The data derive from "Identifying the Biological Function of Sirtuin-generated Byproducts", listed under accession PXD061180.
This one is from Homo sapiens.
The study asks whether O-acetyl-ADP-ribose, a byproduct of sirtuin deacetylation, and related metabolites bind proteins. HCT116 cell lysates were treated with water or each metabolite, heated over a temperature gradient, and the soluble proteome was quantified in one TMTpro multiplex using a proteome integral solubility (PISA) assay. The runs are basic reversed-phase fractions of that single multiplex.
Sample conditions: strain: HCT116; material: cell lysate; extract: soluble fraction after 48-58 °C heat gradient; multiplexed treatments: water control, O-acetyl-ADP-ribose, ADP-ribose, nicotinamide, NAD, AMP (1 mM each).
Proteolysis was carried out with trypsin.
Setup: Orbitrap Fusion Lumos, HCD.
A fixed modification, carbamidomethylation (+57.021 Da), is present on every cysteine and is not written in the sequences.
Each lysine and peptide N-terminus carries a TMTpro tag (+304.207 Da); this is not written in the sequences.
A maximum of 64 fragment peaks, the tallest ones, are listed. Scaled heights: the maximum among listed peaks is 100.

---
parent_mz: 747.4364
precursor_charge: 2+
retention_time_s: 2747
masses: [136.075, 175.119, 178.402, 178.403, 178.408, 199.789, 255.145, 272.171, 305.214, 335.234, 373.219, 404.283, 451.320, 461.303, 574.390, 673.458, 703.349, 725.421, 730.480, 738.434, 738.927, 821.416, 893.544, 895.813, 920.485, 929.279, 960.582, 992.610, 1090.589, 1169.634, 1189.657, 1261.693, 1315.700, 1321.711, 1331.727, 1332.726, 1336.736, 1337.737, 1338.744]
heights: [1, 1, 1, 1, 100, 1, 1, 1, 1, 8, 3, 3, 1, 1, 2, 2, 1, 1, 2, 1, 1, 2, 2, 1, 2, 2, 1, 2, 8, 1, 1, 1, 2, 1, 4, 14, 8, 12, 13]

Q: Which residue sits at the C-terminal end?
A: R = arginine.

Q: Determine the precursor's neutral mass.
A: Applying (m/z − 1.00728) × 2 yields 1492.858 Da.

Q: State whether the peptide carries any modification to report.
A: None.

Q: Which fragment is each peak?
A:
m/z 136.075: Imm-Y
m/z 175.119: y1
m/z 255.145: y2-NH3
m/z 272.171: y2
m/z 305.214: cleaved tag
m/z 373.219: y3
m/z 404.283: b1
m/z 461.303: b2
m/z 574.390: b3
m/z 673.458: b4
m/z 730.480: b5
m/z 738.434: precursor-H2O++
m/z 738.927: precursor-NH3++
m/z 821.416: y7
m/z 893.544: b6
m/z 920.485: y8
m/z 992.610: b7
m/z 1090.589: y10

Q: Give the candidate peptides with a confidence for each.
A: VGIVGYVETPR, near certain, 99%

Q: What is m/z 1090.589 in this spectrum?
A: The ion observed at m/z 1090.589 is y10. It represents the last 10 residues (GIVGYVETPR), charge 1+.

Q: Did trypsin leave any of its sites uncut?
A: There are none.

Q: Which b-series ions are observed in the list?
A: b1, b2, b3, b4, b5, b6 and b7.

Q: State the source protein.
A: Large ribosomal subunit protein uL3 (RPL3, P39023), residues 87 to 97.